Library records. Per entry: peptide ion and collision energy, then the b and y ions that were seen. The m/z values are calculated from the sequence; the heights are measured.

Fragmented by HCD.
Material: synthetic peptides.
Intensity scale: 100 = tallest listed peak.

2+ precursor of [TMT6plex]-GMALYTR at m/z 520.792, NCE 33
- 175.119  93.02 = y1
- 276.167  7.00 = y2
- 287.192  9.00 = b1
- 418.232  13.00 = b2
- 439.230  6.00 = y3
- 489.269  49.00 = b3
- 552.314  5.00 = y4
- 602.353  100.00 = b4
- 623.351  11.00 = y5
- 754.392  7.00 = y6
- 765.417  56.98 = b5
- 866.464  26.00 = b6

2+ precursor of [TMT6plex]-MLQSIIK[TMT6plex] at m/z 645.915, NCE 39
- 361.211  100.00 = b1
- 376.276  83.98 = y1
- 474.295  58.98 = b2
- 489.360  66.02 = y2
- 602.353  52.98 = b3
- 602.444  18.01 = y3
- 802.469  42.99 = b5
- 817.534  30.00 = y5
- 915.553  34.01 = b6
- 930.619  37.01 = y6

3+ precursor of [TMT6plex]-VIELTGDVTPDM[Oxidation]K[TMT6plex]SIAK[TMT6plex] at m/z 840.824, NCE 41
- 329.239  100.00 = b1
- 376.276  35.01 = y1
- 442.323  50.00 = b2
- 447.313  28.00 = y2
- 502.847  6.00 = y5++
- 560.397  13.00 = y3
- 571.365  89.01 = b3
- 647.429  18.01 = y4
- 684.449  30.00 = b4
- 785.497  10.00 = b5
- 842.518  5.00 = b6
- 957.545  42.99 = b7
- 1056.614  7.00 = b8
- 1157.661  4.00 = b9
- 1369.741  2.00 = b11

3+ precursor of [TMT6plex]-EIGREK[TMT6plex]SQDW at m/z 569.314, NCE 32
- 205.097  20.00 = y1
- 320.124  26.67 = y2
- 343.213  13.33 = b4++
- 359.213  26.67 = b1
- 407.735  6.67 = b5++
- 472.297  13.33 = b2
- 529.318  13.33 = b3
- 617.823  13.33 = y8++
- 674.365  100.00 = y9++
- 751.422  13.33 = b9++
- 892.473  6.67 = y5
- 1021.515  6.67 = y6

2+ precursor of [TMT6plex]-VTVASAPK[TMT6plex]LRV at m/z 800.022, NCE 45
- 274.187  7.00 = y2
- 329.239  100.00 = b1
- 387.271  9.00 = y3
- 421.295  1.00 = y5++
- 430.286  68.02 = b2
- 529.355  25.00 = b3
- 535.848  1.00 = y8++
- 600.392  25.00 = b4
- 606.889  4.00 = b8++
- 635.906  1.00 = y10++
- 687.424  21.00 = b5
- 741.482  2.00 = b10++
- 758.461  10.00 = b6
- 841.582  17.00 = y5
- 912.619  6.00 = y6
- 999.651  10.00 = y7
- 1070.688  22.00 = y8
- 1169.757  10.00 = y9
- 1270.804  24.00 = y10

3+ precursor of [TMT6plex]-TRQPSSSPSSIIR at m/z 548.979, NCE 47
- 175.119  100.00 = y1
- 244.163  40.99 = b2++
- 244.663  6.00 = y4++
- 288.203  11.00 = y2
- 308.192  8.00 = b3++
- 331.218  15.00 = b1
- 336.706  5.00 = y6++
- 356.719  2.00 = b4++
- 400.235  6.00 = b5++
- 401.287  7.00 = y3
- 443.751  9.00 = b6++
- 487.267  23.00 = b7++
- 487.319  29.00 = b2
- 488.319  22.00 = y4
- 535.793  6.00 = b8++
- 575.351  37.01 = y5
- 579.309  31.01 = b9++
- 579.809  18.99 = y11++
- 615.378  3.00 = b3
- 622.825  16.00 = b10++
- 657.860  1.00 = y12++
- 672.404  50.00 = y6
- 679.367  1.00 = b11++
- 735.909  3.00 = b12++
- 759.436  15.00 = y7
- 799.462  2.00 = b5
- 846.468  18.01 = y8
- 886.494  3.00 = b6
- 933.500  14.00 = y9
- 973.526  7.00 = b7
- 1030.553  26.00 = y10
- 1157.611  2.00 = b9
- 1158.611  4.00 = y11
- 1244.643  2.00 = b10

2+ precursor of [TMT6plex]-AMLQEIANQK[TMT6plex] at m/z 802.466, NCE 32
- 301.207  81.01 = b1
- 376.276  60.99 = y1
- 432.248  100.00 = b2
- 504.334  37.99 = y2
- 545.332  71.00 = b3
- 618.377  56.01 = y3
- 673.390  56.98 = b4
- 689.414  83.98 = y4
- 915.517  54.00 = b6
- 931.541  35.01 = y6
- 986.554  34.01 = b7
- 1059.600  35.01 = y7
- 1100.597  18.01 = b8
- 1172.684  25.00 = y8
- 1228.656  12.00 = b9
- 1303.724  23.00 = y9

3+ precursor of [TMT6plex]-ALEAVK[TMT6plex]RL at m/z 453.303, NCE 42
- 132.102  4.00 = y1
- 288.203  8.00 = y2
- 301.207  56.98 = b1
- 323.234  2.00 = y3++
- 408.287  27.00 = y5++
- 414.291  66.02 = b2
- 472.808  20.00 = y6++
- 529.350  15.00 = y7++
- 535.852  33.01 = b6++
- 543.334  100.00 = b3
- 614.371  62.01 = b4
- 645.461  2.00 = y3
- 713.440  16.00 = b5
- 744.529  2.00 = y4
- 815.566  3.00 = y5
- 944.609  6.00 = y6
- 1057.693  1.00 = y7